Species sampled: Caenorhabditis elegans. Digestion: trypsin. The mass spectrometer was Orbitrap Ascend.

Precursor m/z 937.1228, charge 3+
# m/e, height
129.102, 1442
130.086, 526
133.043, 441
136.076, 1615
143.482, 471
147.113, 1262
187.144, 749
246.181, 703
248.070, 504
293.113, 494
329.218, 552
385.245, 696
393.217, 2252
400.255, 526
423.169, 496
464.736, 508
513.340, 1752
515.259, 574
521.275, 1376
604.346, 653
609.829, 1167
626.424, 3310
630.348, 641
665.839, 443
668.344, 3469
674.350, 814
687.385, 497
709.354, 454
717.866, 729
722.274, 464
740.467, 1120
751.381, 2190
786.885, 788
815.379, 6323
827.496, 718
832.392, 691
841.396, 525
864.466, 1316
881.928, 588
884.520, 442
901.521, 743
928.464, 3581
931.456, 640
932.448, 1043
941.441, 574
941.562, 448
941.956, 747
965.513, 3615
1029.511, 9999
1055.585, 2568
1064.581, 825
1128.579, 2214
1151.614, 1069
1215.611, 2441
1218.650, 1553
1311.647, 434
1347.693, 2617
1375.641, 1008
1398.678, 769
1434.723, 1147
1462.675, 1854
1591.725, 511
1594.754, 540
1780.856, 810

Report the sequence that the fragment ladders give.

Neutral precursor mass: 2808.347 Da, from m/z 937.1228 at charge 3+.

Here is the y series, read from the C-terminus and starting from water plus a proton (19.018):
y1 147.113: +128.095 = K
y2 246.181: +99.068 = V
y3 393.217: +147.036 = M(+15.99)
y4 521.275: +128.058 = Q
y5 668.344: +147.069 = F
y6 815.379: +147.035 = M(+15.99)
y7 928.464: +113.085 = L/I
y8 1029.511: +101.047 = T
y9 1128.579: +99.068 = V
y10 1215.611: +87.032 = S
y11 1375.641: +160.030 = C(+57.02)
y12 1462.675: +87.034 = S
y13 1591.725: +129.050 = E
Beyond the last y ion, up to the whole peptide (MH+): 1217.63 = a gap, not read here

b ladder as read from the N-terminus, with a proton (1.007) as the base:
b? 329.218: +328.211 = a gap, not read here
b? 400.255: +71.037 = A
b? 513.340: +113.085 = L/I
b? 626.424: +113.084 = L/I
b? 740.467: +114.043 = N
b? 827.496: +87.029 = S
b? 884.520: +57.024 = G
b? 1055.585: +171.065 = tentatively G + N, order unknown
b? 1218.650: +163.065 = Y
b? 1347.693: +129.043 = E
b? 1434.723: +87.030 = S
b? 1594.754: +160.031 = C(+57.02)
b? 1780.856: +186.102 = tentatively S + V, order unknown

Putting the steps together: <328.211>ALLNSG<171.065>YESC(+57.02)SVTLM(+15.99)FQM(+15.99)VK. This is not a full sequence. Each L may be isoleucine.

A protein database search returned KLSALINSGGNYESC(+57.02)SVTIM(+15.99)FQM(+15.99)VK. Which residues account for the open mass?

The gap of 328.211 is KLS, calculated 328.211.
The gap of 171.065 is GN, calculated 171.064.
Peptide mass: 2808.350 Da (calculated).

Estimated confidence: 0.99
Peak assignments: 1029.51 = y8, 815.38 = y6, 965.51 = y8-CH4SO, 928.46 = y7, 668.34 = y5, 626.42 = b6, 1347.69 = b13, 1055.59 = b11, 1215.61 = y10, 393.22 = y3, 1128.58 = y9, 751.38 = y6-CH4SO, 1462.68 = y12, 513.34 = b5, 136.08 = imm. Y, 1218.65 = b12, 129.10 = y1-H2O, 521.28 = y4, 864.47 = y7-CH4SO, 147.11 = y1, 609.83 = b12++, 1434.72 = b14, 740.47 = b7, 1151.61 = y10-CH4SO, 932.45 = b18-H2O++, 1375.64 = y11, 1064.58 = y9-CH4SO, 674.35 = b13++, 1780.86 = b17, 1398.68 = y12-CH4SO, 717.87 = b14++, 827.50 = b8, 246.18 = y2, 385.25 = int. LSAL, 832.39 = b16-H2O++, 604.35 = y5-CH4SO, 931.46 = prec-NH3+++, 881.93 = b17-H2O++, 515.26 = y8++, 329.22 = b3, 1594.75 = b15, 400.26 = b4, 130.09 = y1-NH3, 841.40 = b16++, 1591.73 = y13, 464.74 = y7++, 248.07 = int. SC(+57.02), 423.17 = int. M(+15.99)FQ, 293.11 = int. YE, 709.35 = b14-NH3++, 665.84 = b13-NH3++, 884.52 = b9, 133.04 = imm. C(cam), 1311.65 = y11-CH4SO